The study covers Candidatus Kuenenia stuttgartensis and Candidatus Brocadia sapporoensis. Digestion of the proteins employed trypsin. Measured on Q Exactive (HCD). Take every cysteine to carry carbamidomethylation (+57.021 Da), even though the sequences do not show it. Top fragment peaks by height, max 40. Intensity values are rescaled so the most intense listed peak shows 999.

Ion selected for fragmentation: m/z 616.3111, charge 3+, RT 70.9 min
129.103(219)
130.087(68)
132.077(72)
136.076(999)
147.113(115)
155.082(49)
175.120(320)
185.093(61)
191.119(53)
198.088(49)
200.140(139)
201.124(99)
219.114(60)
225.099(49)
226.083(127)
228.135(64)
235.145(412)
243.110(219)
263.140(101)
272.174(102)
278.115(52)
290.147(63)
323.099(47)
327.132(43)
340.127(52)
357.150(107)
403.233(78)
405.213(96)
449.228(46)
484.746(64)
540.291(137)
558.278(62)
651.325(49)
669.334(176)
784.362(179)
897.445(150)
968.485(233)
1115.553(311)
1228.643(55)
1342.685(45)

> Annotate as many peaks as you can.
imm. Y	136.076
a2	235.145
y1	175.120
y9	1115.553
y8	968.485
internal NQ	243.110
y6	784.362
y5	669.334
y7	897.445
internal NI-CO	200.140
y4	540.291
b2	263.140
y3	403.233
internal NI	228.135
y8²⁺	484.746
y2	290.147
y9²⁺	558.278
internal FA	219.114
y10	1228.643
internal FA-CO	191.119
internal YN	278.115
y5-H2O	651.325
y7²⁺	449.228
y11	1342.685

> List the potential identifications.
1) VYNQNIFALDEHIDR | 99%

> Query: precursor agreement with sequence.
Since the calculated m/z is 616.3076, the error works out to +5.7 ppm.

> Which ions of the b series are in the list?
b2.

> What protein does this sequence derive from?
Branched-chain-amino-acid aminotransferase (ilvE, Q1Q504, Kuenenia stuttgartiensis), residues 38 to 52.